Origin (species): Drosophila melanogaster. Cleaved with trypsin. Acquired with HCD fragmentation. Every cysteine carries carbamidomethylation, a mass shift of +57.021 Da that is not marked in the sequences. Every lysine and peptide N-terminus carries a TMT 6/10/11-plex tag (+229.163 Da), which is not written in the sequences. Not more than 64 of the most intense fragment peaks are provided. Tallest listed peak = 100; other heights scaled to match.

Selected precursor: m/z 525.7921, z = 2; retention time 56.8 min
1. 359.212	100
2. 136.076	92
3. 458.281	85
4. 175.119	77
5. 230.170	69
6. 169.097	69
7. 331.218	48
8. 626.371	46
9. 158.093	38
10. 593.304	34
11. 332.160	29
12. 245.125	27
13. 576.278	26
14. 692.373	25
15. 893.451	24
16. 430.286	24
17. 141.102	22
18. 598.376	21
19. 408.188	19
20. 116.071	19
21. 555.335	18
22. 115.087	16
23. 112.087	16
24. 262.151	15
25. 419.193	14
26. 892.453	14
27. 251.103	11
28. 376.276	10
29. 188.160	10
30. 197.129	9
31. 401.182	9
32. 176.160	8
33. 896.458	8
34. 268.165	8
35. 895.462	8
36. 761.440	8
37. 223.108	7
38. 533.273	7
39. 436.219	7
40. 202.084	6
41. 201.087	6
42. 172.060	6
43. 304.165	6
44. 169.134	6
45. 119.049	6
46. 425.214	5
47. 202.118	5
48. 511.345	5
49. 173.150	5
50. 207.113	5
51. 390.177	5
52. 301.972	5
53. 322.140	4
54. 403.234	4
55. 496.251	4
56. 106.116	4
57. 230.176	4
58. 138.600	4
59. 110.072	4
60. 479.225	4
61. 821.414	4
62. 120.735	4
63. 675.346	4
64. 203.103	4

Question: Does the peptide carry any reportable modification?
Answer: No, nothing to report.

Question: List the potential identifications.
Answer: EVPAYSR, 99%

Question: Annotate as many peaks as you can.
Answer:
  112.087 imm. R-NH3
  136.076 imm. Y
  141.102 int(PA-CO)
  158.093 y1-NH3+
  169.097 int(PA)
  169.134 int(VP-CO)
  175.119 y1+
  197.129 int(VP)
  223.108 int(YS-CO)
  230.170 cleaved tag
  245.125 y2-NH3+
  251.103 int(YS)
  262.151 y2+
  268.165 int(VPA)
  322.140 int(AYS)
  331.218 a1+
  332.160 int(PAY)
  359.212 b1+
  408.188 y3-NH3+
  419.193 int(PAYS)
  425.214 y3+
  430.286 a2+
  458.281 b2+
  479.225 y4-NH3+
  496.251 y4+
  555.335 b3+
  576.278 y5-NH3+
  593.304 y5+
  598.376 a4+
  626.371 b4+
  675.346 y6-NH3+
  692.373 y6+

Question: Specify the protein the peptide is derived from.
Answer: Ribosome biogenesis protein BOP1 homolog (CG5033, Q7K0Y1), residues 386 to 392.